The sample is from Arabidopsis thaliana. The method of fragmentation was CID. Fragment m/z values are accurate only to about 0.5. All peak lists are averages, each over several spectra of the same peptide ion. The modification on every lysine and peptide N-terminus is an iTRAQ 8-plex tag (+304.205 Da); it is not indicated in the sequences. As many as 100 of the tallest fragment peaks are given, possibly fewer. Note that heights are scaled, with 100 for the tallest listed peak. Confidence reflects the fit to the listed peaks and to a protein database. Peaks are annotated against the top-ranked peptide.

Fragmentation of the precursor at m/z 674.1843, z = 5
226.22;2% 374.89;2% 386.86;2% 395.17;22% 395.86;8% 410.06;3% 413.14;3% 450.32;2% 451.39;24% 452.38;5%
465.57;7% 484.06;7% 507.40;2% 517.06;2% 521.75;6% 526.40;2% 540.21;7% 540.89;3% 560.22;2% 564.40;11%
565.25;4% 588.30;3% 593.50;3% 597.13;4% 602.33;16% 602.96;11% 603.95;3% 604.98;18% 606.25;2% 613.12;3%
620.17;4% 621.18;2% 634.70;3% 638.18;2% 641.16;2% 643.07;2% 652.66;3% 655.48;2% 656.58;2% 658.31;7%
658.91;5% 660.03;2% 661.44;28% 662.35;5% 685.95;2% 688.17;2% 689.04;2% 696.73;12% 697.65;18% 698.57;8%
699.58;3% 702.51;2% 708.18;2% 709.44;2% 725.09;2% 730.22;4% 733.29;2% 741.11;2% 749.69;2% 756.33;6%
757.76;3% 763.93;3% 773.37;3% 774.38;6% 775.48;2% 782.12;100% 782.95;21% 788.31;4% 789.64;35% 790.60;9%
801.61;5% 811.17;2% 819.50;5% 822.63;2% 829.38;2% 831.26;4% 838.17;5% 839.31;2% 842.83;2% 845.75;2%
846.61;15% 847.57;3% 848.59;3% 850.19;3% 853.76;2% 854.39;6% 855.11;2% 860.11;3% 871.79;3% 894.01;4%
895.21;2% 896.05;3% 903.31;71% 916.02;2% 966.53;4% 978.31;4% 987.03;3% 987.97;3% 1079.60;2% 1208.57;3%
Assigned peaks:
- y4 2+, 395.17
- y1, 451.39
- y1 M+1, 452.38
- b2, 507.40
- y2, 564.40
- y2 M+1, 565.25
- b3-H2O, 602.33
- b8 2+, 604.98
- b9 2+, 661.44
- y11 2+, 782.12
- y4 or b12 2+, 789.64
- b5, 819.50
- b13 2+, 846.61
- b14 2+, 903.31
- b6, 966.53
- b7, 1079.60
- b8, 1208.57
Peptide candidates: {"DSLQAFLELANANLPAPFFTLPQLK": "secure"}
Modifications: only the fixed ones; Chemical formula: C144[13C]14H248N36[15N]2O42; Bonds covered: 11 of 24; Residues the ladder does not order: D1-S2, L3-A5, A10-N13, P15-L21, P22-Q23